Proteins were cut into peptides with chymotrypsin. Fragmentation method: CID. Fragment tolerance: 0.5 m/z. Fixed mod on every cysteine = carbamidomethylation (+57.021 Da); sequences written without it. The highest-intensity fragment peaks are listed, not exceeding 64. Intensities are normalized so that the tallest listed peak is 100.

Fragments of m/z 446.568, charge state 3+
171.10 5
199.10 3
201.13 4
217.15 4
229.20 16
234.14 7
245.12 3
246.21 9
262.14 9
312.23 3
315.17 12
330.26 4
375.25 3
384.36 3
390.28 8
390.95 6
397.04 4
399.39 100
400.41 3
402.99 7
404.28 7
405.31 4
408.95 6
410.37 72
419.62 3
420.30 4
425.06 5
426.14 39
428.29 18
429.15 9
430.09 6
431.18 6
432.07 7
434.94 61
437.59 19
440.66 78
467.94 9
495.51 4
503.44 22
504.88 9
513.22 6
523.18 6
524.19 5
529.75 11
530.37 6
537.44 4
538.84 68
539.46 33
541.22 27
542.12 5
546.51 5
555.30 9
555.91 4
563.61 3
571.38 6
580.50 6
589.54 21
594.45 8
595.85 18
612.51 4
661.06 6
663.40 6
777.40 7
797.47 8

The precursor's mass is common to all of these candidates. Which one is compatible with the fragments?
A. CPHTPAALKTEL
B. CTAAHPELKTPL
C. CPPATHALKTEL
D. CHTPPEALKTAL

B
Matched ions (b and y): 4 for A, 16 for B, 5 for C and 4 for D.

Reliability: very high, 99%
Interpreted peaks: 229.20 -> y2, 234.14 -> a2, 262.14 -> b2, 315.17 -> b3-H2O, 330.26 -> y3, 384.36 -> b7++, 390.28 -> y7-H2O++, 399.39 -> y7++, 404.28 -> b4, 467.94 -> y8++, 503.44 -> y9++, 504.88 -> b9++, 523.18 -> b5-H2O, 538.84 -> y10++, 541.22 -> b5, 542.12 -> b5 13C, 555.30 -> b10++, 571.38 -> y5, 589.54 -> y11++, 797.47 -> y7